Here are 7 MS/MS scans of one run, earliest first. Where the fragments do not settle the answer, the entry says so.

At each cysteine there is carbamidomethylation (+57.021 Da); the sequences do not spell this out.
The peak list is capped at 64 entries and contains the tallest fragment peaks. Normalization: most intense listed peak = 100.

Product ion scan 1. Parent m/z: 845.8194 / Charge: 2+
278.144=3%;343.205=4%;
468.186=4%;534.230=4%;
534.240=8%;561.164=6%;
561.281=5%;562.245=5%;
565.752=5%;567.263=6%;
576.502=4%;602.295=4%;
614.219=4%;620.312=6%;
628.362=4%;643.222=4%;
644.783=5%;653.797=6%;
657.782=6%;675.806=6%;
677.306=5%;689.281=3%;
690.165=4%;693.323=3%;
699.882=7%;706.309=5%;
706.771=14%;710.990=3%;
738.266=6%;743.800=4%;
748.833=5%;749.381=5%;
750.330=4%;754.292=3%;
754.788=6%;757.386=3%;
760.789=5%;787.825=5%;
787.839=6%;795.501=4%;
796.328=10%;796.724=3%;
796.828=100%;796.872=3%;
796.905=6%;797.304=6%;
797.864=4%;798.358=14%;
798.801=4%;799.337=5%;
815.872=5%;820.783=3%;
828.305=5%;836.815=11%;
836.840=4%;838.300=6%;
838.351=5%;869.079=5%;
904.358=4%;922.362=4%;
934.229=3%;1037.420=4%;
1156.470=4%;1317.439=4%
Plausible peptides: unassigned
Neutral mass: 1689.624 Da

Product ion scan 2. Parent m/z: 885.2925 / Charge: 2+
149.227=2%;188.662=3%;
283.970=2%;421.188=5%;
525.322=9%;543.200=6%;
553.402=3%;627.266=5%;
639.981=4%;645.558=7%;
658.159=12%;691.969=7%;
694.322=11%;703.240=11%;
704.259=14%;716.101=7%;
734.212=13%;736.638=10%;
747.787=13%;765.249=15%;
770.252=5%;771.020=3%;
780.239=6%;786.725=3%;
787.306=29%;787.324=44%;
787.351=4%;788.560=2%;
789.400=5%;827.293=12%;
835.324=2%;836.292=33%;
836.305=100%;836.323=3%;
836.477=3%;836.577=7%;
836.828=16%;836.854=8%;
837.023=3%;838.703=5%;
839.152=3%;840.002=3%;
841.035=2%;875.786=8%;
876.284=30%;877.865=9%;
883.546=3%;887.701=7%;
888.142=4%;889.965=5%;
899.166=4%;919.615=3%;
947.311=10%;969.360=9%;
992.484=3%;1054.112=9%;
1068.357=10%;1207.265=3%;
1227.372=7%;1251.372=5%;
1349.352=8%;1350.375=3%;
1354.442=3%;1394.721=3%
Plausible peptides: no confident match
Neutral mass: 1768.570 Da

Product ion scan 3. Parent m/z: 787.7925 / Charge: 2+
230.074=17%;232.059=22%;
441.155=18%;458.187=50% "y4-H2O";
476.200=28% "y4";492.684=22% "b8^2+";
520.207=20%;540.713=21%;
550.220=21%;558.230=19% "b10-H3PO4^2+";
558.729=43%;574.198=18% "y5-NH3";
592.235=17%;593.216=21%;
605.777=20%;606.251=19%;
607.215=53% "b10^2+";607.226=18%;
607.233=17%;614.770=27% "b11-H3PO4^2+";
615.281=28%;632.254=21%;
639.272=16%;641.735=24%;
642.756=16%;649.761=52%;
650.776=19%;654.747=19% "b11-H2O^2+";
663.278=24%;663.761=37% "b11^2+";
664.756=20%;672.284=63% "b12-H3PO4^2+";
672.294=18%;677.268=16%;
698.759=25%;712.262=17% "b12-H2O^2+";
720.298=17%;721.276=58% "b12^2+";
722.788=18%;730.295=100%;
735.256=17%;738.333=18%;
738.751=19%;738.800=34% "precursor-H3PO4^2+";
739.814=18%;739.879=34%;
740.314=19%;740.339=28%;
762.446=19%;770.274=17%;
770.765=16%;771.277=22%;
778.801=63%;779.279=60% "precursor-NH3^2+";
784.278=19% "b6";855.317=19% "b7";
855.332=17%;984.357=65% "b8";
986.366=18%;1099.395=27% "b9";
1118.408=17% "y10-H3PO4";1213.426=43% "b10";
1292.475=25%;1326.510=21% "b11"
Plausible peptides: {"KETES[Phospho]EAEDNLDD": 0.80, "KET[Phospho]ESEAEDNLDD": 0.15}
Organism: Homo sapiens
Neutral mass: 1573.570 Da

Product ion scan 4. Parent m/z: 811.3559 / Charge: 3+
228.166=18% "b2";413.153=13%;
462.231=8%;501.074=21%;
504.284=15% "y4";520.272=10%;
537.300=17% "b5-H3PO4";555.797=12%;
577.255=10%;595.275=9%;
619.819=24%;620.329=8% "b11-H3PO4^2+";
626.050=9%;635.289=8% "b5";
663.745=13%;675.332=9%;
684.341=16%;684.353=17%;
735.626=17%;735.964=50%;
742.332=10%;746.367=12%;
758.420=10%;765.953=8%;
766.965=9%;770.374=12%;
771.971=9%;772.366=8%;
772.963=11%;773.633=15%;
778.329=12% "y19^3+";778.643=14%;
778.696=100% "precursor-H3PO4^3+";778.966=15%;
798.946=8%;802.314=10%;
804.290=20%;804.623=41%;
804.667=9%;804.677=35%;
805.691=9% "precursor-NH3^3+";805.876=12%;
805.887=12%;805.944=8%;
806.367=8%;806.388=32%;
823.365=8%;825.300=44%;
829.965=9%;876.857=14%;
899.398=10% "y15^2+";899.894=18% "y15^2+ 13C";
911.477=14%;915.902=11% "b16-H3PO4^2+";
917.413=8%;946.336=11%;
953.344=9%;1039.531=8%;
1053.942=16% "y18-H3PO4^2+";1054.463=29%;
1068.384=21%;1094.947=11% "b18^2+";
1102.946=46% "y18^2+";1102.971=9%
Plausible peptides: {"VKPET[Phospho]PPRQSHS[Phospho]GSIS[Phospho]PYPK": 0.30, "VKPET[Phospho]PPRQSHS[Phospho]GS[Phospho]ISPYPK": 0.10, "VKPET[Phospho]PPRQSHSGS[Phospho]IS[Phospho]PYPK": 0.05}
Neutral mass: 2431.046 Da

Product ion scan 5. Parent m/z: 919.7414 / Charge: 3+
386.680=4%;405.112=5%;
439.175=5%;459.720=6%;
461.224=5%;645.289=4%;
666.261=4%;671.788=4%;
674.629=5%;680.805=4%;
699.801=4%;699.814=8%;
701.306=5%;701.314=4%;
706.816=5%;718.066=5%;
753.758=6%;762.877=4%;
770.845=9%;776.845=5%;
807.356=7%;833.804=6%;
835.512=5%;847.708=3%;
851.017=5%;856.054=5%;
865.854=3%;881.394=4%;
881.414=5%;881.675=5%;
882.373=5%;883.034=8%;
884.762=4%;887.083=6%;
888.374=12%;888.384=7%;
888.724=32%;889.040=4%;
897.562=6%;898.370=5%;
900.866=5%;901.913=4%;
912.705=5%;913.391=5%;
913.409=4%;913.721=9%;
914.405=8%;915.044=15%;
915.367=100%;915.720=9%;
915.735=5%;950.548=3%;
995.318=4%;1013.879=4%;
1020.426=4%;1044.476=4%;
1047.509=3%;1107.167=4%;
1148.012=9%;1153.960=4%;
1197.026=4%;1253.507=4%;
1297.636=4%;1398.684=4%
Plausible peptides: no peptide assigned
Neutral mass: 2756.202 Da

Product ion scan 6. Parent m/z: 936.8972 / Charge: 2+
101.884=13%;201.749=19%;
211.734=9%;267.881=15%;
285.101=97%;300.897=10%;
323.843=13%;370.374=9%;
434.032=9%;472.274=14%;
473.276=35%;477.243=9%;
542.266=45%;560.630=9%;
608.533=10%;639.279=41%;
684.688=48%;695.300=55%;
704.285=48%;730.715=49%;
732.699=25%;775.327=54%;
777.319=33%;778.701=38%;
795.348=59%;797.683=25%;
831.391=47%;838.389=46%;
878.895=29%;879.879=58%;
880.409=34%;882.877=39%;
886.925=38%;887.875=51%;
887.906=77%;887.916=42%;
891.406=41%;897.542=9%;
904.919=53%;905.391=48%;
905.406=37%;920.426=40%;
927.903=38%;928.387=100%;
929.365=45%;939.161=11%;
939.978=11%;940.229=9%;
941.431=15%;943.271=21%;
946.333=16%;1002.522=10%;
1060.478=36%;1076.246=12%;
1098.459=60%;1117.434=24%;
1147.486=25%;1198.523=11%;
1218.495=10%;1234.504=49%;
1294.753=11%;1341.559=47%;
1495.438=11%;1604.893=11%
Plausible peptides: unknown
Neutral mass: 1871.780 Da

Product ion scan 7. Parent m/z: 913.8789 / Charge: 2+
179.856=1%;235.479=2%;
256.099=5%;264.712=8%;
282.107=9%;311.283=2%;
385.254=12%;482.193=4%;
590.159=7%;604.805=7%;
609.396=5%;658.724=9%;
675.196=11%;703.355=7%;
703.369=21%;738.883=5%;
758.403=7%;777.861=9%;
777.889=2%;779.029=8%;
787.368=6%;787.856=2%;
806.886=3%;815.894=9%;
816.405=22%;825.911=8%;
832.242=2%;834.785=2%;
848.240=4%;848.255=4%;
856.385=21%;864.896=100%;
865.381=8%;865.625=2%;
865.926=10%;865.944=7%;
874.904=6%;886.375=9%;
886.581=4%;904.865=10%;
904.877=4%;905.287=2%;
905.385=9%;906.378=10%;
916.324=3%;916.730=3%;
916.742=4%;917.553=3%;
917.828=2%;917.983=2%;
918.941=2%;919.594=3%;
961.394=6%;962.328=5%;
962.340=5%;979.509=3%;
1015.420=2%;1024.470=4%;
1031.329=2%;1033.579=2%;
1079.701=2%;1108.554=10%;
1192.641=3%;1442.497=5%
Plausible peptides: unidentified
Neutral mass: 1825.743 Da

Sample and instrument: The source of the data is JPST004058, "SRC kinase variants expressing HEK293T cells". The analysed material came from Homo sapiens. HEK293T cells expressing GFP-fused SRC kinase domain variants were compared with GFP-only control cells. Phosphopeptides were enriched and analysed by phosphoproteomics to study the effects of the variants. The digest was prepared with trypsin.